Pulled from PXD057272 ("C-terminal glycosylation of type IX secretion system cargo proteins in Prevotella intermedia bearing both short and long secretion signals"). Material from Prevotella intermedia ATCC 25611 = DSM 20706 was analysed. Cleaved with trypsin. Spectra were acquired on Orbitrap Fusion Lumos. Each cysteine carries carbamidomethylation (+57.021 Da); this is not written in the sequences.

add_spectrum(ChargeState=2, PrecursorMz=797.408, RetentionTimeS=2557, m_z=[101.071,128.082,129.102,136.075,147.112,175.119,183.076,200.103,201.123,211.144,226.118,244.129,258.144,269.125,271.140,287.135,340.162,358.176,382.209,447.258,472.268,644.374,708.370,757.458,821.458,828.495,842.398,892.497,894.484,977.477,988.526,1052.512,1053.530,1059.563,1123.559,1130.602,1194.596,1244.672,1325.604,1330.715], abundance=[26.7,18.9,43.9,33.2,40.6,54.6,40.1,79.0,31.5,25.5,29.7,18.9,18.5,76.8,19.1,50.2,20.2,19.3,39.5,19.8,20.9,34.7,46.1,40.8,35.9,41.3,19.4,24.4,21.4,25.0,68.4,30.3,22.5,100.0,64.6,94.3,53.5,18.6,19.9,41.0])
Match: AQSLAACALTTIAM[Oxidation]R - firm
Mods: oxidation on M14
Molecular formula: C65H116N20O22S2
Theoretical neutral mass: 1592.8014 Da
Share of listed intensity explained: 68%
Cleavages seen: 9 of 14
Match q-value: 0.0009
Order taken from the database: A1-Q2, T10-M14
Assignments: y1 = 175.119, y6 = 708.370, y7 = 821.458, y8 = 892.497, y9 = 1052.512, y10 = 1123.559, y11 = 1194.596, b2 = 200.103, b3 = 287.135, y6-CH4SO = 644.374, y7-CH4SO = 757.458, y8-CH4SO = 828.495, y9-CH4SO = 988.526, y10-CH4SO = 1059.563, y11-CH4SO = 1130.602, y13-CH4SO = 1330.715, b2-NH3 = 183.076, b3-H2O = 269.125, b4-H2O = 382.209, immonium Q = 101.071